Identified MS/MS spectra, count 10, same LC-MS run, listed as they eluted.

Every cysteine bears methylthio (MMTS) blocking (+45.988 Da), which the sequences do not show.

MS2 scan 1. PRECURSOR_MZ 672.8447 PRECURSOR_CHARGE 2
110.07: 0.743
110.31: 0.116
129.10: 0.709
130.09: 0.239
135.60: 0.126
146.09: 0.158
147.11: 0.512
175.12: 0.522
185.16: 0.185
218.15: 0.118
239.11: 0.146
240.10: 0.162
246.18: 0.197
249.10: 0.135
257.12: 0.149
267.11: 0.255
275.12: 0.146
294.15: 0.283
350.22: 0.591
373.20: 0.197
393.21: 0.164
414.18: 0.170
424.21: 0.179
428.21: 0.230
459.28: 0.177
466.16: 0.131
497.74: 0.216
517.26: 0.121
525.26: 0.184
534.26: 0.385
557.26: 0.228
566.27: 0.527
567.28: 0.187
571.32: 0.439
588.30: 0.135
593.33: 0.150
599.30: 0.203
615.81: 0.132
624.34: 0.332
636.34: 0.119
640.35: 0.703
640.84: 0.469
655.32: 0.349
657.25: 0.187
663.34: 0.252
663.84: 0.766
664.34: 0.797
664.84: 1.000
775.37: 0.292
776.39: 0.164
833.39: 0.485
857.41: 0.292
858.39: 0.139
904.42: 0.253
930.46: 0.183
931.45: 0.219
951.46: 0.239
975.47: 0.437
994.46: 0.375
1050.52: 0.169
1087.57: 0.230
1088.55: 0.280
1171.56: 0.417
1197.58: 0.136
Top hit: QQLAAGTSAGSPEK
ID confidence: secure, 99%
Formula: C55H93N17O22 | Mass error: +5.0 ppm | Neutral mass: 1343.675 Da | Order not shown by the fragments: T7-S8, G10-S11, P12-E13
Labelled peaks: y(1) (147.11); y(3) (373.20); y(5) (517.26); y(6) (588.30); y(8) (776.39); y(9) (833.39); y(10) (904.42); y(11) (975.47); y(12) (1088.55); b(2) (257.12); y(1)-H2O (129.10); y(1)-NH3 (130.09); b(2)-H2O (239.11); b(2)-NH3 (240.10); b(4)-NH3 (424.21); parent-H2O 2+ (663.84); parent-NH3 2+ (664.34)

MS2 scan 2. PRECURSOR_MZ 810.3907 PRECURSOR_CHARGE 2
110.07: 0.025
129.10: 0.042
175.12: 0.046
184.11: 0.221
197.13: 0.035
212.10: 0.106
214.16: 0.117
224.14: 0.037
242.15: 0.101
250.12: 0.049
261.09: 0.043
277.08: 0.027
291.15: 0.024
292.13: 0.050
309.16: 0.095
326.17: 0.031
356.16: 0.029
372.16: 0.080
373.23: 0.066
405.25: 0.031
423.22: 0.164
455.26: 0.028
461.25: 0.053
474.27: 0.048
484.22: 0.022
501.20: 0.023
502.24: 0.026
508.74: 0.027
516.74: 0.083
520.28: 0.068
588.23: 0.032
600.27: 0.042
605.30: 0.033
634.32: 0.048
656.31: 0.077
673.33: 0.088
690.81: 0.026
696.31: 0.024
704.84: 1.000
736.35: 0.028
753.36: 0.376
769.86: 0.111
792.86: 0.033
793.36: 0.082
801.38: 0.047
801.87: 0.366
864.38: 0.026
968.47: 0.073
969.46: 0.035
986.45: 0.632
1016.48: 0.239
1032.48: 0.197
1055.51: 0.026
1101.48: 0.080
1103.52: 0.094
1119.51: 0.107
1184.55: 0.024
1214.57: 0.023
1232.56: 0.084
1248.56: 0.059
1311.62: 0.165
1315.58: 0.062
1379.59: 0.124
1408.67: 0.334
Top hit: NPPPLDPSEPDNTAR
ID confidence: secure, 99%
Formula: C68H106N20O26 | Mass error: +5.0 ppm | Neutral mass: 1618.767 Da | Order not shown by the fragments: P7-E9, P10-D11, N12-A14
Labelled peaks: y(1) (175.12); y(4) (461.25); y(6) (673.33); y(9) (986.45); y(10) (1101.48); y(11) (1214.57); y(12) (1311.62); y(12) 2+ (656.31); y(13) (1408.67); y(13) 2+ (704.84); y(14) 2+ (753.36); b(2) (212.10); b(3) (309.16); b(6) (634.32); b(3)-H2O (291.15); b(3)-NH3 (292.13); a(2) (184.11); parent-H2O 2+ (801.38); parent-NH3 2+ (801.87); internal-PLD (326.17); internal-PPPL (405.25); internal-PPLD (423.22); internal-PPPLD (520.28)

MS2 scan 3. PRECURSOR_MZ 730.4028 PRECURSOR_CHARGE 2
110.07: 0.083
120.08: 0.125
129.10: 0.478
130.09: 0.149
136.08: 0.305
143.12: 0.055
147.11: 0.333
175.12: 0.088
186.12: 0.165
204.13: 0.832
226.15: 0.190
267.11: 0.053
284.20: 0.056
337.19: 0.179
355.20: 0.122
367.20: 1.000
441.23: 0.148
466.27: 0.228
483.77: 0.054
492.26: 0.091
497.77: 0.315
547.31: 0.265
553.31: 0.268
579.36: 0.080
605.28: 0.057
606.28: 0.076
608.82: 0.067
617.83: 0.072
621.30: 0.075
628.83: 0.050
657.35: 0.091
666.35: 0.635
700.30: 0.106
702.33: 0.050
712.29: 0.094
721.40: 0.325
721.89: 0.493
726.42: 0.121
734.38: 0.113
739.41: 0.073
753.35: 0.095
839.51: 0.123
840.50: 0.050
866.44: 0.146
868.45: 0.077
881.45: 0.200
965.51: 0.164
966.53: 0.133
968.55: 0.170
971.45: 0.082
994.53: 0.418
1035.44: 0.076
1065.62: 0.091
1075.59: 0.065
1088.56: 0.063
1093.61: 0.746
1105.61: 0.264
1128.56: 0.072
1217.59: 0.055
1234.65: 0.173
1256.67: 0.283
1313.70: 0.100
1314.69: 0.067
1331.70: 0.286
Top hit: KPEHELFLVYGK
ID confidence: secure, 99%
Formula: C70H106N16O18 | Mass error: +2.7 ppm | Neutral mass: 1458.791 Da | Order not shown by the fragments: none
Labelled peaks: y(1) (147.11); y(2) (204.13); y(3) (367.20); y(4) (466.27); y(6) (726.42); y(7) (839.51); y(8) (968.55); y(9) (1105.61); y(9) 2+ (553.31); y(10) (1234.65); y(10) 2+ (617.83); y(11) (1331.70); y(11) 2+ (666.35); b(2) (226.15); b(3) (355.20); b(4) (492.26); b(5) (621.30); b(6) (734.38); b(7) (881.45); b(7) 2+ (441.23); b(8) (994.53); b(8) 2+ (497.77); b(9) (1093.61); b(9) 2+ (547.31); b(10) (1256.67); b(10) 2+ (628.83); b(11) (1313.70); b(11) 2+ (657.35); y(1)-H2O (129.10); y(1)-NH3 (130.09); y(2)-H2O (186.12); y(10)-H2O 2+ (608.82); y(11)-NH3 (1314.69); b(3)-H2O (337.19); b(9)-H2O (1075.59); parent-H2O 2+ (721.40); parent-NH3 2+ (721.89); internal-EH (267.11); internal-PEHELF (753.35); Imm-H (110.07); Imm-F (120.08); Imm-Y (136.08)

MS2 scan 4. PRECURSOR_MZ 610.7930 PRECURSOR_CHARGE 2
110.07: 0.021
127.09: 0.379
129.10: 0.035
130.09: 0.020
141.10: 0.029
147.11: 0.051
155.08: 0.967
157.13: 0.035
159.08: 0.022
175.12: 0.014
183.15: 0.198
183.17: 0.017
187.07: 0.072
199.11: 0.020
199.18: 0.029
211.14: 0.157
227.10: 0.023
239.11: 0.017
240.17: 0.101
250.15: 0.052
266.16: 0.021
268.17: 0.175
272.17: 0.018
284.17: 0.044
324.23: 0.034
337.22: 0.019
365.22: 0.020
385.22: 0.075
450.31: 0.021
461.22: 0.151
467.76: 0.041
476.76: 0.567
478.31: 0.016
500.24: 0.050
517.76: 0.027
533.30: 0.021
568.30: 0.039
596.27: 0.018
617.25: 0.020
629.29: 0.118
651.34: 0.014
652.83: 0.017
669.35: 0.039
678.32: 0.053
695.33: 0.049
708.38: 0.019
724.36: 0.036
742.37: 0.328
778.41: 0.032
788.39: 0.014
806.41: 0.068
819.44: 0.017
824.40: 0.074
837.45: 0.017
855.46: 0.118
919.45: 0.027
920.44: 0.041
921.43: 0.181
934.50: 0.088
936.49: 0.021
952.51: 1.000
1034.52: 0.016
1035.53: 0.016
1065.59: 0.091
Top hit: GELPEFQDGTK
ID confidence: probable, 90%
Formula: C53H81N13O20 | Mass error: -0.5 ppm | Neutral mass: 1219.571 Da | Order not shown by the fragments: G1-E2, P4-E5, F6-T10
Labelled peaks: y(1) (147.11); y(6) (695.33); y(8) (921.43); y(8) 2+ (461.22); y(9) (1034.52); y(9) 2+ (517.76); b(2) (187.07); y(1)-H2O (129.10); y(1)-NH3 (130.09); y(6)-NH3 (678.32); a(2) (159.08)

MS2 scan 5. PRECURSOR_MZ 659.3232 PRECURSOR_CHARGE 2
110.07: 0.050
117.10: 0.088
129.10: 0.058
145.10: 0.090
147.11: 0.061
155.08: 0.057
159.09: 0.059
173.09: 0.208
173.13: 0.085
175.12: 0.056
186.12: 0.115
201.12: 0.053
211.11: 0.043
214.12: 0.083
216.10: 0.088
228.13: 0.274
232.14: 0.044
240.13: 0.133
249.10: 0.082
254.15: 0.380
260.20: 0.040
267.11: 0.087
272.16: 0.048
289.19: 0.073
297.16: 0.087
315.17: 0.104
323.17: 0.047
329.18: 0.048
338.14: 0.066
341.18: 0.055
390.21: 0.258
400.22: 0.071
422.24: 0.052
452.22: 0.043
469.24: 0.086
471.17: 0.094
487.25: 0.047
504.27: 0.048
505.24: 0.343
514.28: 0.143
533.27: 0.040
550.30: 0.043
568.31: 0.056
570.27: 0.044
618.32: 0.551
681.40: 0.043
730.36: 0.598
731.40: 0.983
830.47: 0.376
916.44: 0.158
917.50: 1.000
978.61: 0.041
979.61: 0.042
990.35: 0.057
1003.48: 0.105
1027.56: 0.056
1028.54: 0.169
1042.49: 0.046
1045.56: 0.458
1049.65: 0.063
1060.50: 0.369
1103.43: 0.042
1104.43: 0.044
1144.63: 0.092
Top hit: GSIGSWPEEDLK
ID confidence: secure, 99%
Formula: C58H88N14O21 | Mass error: +5.3 ppm | Neutral mass: 1316.632 Da | Order not shown by the fragments: G1-I3, P7-E8, E9-D10
Labelled peaks: y(1) (147.11); y(2) (260.20); y(4) (504.27); y(6) (730.36); y(7) (916.44); y(8) (1003.48); y(9) (1060.50); b(4) (315.17); y(1)-H2O (129.10); y(9)-H2O (1042.49); b(3)-H2O (240.13); b(4)-H2O (297.16); b(6)-H2O (570.27); Imm-W (159.09)
Likely also present: ATVQSVLLDSAGR, charge 2, m/z 658.86; its peaks: b(2) (173.09); y(1) (175.12); y(2) (232.14); b(3) (272.16); y(4) (390.21); b(4) (400.22); b(5) (487.25); y(5) (505.24); y(6) (618.32); y(7) (731.40); y(8) (830.47); y(9) (917.50); y(10) (1045.56); y(11) (1144.63)

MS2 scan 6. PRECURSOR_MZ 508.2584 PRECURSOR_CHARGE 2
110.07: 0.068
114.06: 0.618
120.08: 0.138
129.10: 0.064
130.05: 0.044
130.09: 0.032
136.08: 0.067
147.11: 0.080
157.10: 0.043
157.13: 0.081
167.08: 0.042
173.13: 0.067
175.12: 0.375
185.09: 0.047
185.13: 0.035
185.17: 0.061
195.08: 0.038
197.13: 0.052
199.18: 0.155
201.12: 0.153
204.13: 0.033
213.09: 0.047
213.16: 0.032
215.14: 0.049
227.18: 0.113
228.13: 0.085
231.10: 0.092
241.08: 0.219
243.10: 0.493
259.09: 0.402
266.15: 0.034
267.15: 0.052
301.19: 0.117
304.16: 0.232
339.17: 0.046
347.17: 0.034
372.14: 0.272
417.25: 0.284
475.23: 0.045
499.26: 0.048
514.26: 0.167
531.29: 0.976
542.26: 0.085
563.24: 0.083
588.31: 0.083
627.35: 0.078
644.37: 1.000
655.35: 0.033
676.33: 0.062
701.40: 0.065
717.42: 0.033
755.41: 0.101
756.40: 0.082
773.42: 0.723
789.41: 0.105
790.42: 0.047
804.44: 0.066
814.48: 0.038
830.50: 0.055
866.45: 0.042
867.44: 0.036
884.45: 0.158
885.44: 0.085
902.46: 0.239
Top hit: [+42.0106]-AEELNLER
ID confidence: secure, 99%
Formula: C42H70N12O17 | Mass error: +4.0 ppm | Neutral mass: 1014.502 Da | Order not shown by the fragments: none
Labelled peaks: y(1) (175.12); y(2) (304.16); y(3) (417.25); y(4) (531.29); y(5) (644.37); y(6) (773.42); y(7) (902.46); b(1) (114.06); b(2) (243.10); b(3) (372.14); y(4)-NH3 (514.26); y(5)-NH3 (627.35); y(6)-H2O (755.41); y(7)-H2O (884.45); parent-H2O 2+ (499.26); internal-LN (228.13); internal-EE-CO (231.10); internal-EE-H2O (241.08); internal-EE (259.09)

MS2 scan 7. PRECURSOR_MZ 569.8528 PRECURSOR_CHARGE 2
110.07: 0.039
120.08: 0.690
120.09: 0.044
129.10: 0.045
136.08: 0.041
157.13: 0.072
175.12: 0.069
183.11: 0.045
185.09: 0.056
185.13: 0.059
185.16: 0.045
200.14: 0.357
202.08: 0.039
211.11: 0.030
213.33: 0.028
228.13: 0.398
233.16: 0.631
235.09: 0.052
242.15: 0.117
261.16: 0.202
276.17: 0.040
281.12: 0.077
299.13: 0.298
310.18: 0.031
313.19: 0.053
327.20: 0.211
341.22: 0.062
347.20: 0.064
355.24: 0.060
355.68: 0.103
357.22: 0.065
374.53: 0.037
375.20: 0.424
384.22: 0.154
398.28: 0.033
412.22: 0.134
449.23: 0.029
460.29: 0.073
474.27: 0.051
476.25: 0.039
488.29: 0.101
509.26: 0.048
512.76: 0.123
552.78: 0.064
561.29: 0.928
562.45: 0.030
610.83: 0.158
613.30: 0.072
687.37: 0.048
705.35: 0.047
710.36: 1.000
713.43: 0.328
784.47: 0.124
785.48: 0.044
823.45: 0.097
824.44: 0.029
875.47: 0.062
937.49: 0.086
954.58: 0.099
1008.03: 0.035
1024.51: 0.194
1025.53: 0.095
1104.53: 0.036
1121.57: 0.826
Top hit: ALGLAPGVLATR
ID confidence: probable, 90%
Formula: C51H91N15O14 | Mass error: +3.6 ppm | Neutral mass: 1137.691 Da | Order not shown by the fragments: A1-L2, P6-V8
Labelled peaks: y(1) (175.12); y(2) (276.17); y(3) (347.20); y(4) (460.29); y(7) (713.43); y(7) 2+ (357.22); y(8) (784.47); y(10) (954.58); b(2) (185.13); b(3) (242.15); b(4) (355.24); y(8)-NH3 2+ (384.22); a(2) (157.13)
Likely also present: FINLVPSNLPHEATR, charge 3, m/z 569.98; its peaks: b(2) (261.16); b(3) (375.20); y(4) (476.25); b(4) (488.29); y(5) (613.30); y(6) (710.36); y(8) (937.49); y(10) (1121.57)

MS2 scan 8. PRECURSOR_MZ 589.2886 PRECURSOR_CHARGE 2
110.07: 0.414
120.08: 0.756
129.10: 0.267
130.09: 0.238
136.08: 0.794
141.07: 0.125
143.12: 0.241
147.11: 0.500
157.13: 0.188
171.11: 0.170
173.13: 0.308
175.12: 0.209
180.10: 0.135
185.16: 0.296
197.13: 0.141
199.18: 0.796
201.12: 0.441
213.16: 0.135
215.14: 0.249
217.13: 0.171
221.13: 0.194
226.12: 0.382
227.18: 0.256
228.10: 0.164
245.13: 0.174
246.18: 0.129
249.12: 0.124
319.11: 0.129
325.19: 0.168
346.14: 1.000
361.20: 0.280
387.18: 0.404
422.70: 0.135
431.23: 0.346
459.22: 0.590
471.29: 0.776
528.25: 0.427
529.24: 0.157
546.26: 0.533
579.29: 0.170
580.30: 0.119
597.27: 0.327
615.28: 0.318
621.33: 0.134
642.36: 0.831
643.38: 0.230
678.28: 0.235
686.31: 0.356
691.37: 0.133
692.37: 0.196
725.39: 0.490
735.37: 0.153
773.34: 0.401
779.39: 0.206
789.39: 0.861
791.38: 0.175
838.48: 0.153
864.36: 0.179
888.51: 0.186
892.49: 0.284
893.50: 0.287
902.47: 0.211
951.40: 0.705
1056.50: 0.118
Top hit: LLSWSDDWR
ID confidence: probable, 90%
Formula: C54H76N14O16 | Mass error: +5.3 ppm | Neutral mass: 1176.563 Da | Order not shown by the fragments: S5-D7
Labelled peaks: y(1) (175.12); y(2) (361.20); y(5) (678.28); y(6) (864.36); y(7) (951.40); b(2) (227.18); a(2) (199.18)

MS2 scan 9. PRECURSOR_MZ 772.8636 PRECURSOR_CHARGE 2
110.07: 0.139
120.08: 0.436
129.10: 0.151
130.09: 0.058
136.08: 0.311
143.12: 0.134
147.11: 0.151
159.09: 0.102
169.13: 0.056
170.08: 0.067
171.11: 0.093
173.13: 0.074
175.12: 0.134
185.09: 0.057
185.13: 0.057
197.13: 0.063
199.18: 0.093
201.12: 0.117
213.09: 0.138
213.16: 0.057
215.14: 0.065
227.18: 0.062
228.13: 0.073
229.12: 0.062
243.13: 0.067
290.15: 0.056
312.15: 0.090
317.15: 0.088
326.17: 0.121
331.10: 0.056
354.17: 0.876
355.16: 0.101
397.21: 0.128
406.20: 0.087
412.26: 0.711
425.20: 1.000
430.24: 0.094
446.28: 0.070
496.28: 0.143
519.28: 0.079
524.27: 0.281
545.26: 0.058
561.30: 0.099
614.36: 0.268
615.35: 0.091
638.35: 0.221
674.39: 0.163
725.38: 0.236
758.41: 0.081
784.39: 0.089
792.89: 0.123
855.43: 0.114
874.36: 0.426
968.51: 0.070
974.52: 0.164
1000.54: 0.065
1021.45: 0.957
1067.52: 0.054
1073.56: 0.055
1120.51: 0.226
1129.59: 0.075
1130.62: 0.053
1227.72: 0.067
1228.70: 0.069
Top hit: [-17.0265]-QELAVFCSPEPPAK
ID confidence: secure, 99%
Formula: C69H105N15O21S2 | Mass error: +4.9 ppm | Neutral mass: 1543.713 Da | Order not shown by the fragments: Q1-L3, F6-C7, P9-E10, P11-A13
Labelled peaks: y(1) (147.11); y(4) (412.26); y(6) (638.35); y(7) (725.38); y(9) (1021.45); y(10) (1120.51); b(3) (354.17); b(4) (425.20); b(5) (524.27); y(1)-H2O (129.10); y(1)-NH3 (130.09); y(2)-NH3 (201.12); a(2) (213.09); a(3) (326.17); a(4) (397.21); a(5) (496.28); internal-AV-CO (143.12); internal-AV (171.11); internal-SP (185.09); internal-LA (185.13); internal-EL-CO (215.14); internal-EL (243.13); Imm-F (120.08)

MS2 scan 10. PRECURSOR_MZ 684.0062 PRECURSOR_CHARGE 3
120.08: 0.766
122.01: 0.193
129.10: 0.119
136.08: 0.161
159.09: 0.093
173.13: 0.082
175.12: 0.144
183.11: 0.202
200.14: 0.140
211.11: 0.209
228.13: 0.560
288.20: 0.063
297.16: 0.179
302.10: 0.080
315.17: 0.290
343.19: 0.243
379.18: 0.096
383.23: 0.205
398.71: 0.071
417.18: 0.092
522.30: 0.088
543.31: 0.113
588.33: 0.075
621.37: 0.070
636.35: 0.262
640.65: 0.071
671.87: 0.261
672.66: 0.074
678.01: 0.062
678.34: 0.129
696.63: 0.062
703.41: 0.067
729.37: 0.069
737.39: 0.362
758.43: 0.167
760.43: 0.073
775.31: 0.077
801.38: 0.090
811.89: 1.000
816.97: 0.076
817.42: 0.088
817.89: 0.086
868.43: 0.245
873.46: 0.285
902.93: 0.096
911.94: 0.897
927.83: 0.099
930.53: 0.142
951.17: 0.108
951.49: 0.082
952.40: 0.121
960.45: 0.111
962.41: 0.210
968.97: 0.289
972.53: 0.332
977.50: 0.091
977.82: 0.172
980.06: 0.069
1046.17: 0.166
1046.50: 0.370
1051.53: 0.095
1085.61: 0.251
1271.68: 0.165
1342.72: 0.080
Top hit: LNSLCMAWLVDHVYAIR
ID confidence: secure, 99%
Formula: C92H144N24O23S3 | Mass error: -1.5 ppm | Neutral mass: 2048.997 Da | Order not shown by the fragments: Y14-A15
Labelled peaks: y(1) (175.12); y(2) (288.20); y(4) (522.30); y(5) (621.37); y(6) (758.43); y(7) (873.46); y(8) (972.53); y(9) (1085.61); y(9) 2+ (543.31); y(10) (1271.68); y(10) 2+ (636.35); y(11) (1342.72); y(11) 2+ (671.87); y(12) 2+ (737.39); y(13) 2+ (811.89); y(14) 2+ (868.43); y(15) 2+ (911.94); y(16) 2+ (968.97); b(2) (228.13); b(3) (315.17); y(15)-H2O 2+ (902.93); y(16)-NH3 2+ (960.45); b(2)-NH3 (211.11); b(3)-H2O (297.16); a(2) (200.14); parent-H2O 3+ (678.01); parent-NH3 3+ (678.34); Imm-Y (136.08); Imm-W (159.09)

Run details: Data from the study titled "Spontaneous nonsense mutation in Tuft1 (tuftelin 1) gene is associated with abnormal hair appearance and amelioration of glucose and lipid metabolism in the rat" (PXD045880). Sample origin: Rattus norvegicus. Experimental condition: strain: BXH6 recombinant inbred; material: liver; genotype: wild type. The digestion used trypsin. Acquisition: HCD on Orbitrap Exploris 480.